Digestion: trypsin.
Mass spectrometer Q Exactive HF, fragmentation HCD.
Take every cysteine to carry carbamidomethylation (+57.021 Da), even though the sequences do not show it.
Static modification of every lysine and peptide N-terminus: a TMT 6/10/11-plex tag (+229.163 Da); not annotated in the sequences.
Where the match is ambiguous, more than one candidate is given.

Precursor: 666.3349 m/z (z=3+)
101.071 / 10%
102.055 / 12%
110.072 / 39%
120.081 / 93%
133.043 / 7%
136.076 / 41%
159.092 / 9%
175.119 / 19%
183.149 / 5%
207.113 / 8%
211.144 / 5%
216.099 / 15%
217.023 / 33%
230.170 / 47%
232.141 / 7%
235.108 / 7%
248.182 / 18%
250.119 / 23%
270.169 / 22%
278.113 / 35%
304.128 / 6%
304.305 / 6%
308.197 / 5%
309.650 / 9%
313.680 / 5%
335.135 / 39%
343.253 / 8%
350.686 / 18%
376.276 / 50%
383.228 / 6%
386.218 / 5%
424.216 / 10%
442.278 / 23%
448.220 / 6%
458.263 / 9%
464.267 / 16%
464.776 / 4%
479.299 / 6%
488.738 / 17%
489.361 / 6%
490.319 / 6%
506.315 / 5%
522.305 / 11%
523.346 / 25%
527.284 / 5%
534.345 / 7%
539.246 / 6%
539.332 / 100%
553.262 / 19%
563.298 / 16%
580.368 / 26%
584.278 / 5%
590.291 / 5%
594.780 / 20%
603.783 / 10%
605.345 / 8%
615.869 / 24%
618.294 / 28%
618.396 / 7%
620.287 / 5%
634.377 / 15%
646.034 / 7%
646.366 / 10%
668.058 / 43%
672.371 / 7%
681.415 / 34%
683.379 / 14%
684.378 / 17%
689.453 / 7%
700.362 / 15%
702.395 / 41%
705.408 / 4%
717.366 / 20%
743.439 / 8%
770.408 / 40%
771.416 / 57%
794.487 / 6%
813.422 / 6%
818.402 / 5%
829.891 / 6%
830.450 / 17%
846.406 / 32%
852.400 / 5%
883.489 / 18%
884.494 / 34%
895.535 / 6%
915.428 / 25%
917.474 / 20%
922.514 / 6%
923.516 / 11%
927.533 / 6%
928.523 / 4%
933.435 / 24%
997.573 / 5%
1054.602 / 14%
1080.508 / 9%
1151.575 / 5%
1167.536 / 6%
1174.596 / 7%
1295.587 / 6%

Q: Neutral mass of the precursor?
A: Using (m/z − 1.00728) × 3, the mass is 1995.983 Da.

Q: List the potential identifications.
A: PMCVESFSQYPPLGR, 99%

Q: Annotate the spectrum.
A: {"101.071": "Q immonium", "102.055": "E immonium", "120.081": "F immonium", "133.043": "C(cam) immonium", "136.076": "Y immonium", "175.119": "y(1)+", "230.170": "whole tag", "232.141": "y(2)+", "270.169": "y(5)++", "308.197": "int. PPL", "442.278": "y(4)+", "458.263": "b(2)+", "522.305": "y(5)-NH3+", "539.332": "y(5)+", "590.291": "a(3)+", "618.294": "b(3)+", "702.395": "y(6)+", "717.366": "b(4)+", "813.422": "y(7)-NH3+", "830.450": "y(7)+", "846.406": "b(5)+", "915.428": "b(6)-H2O+", "917.474": "y(8)+", "933.435": "b(6)+", "1080.508": "b(7)+", "1151.575": "y(10)+", "1167.536": "b(8)+", "1295.587": "b(9)+"}

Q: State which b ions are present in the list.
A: b2, b3, b4, b5, b6, b7, b8 and b9.

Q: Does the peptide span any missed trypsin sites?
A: None were missed.

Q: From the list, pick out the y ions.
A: y1, y2, y4, y5, y6, y7, y8 and y10.

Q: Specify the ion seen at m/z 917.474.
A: The ion observed at m/z 917.474 is y(8)+. It represents the last 8 residues (SQYPPLGR), charge 1+.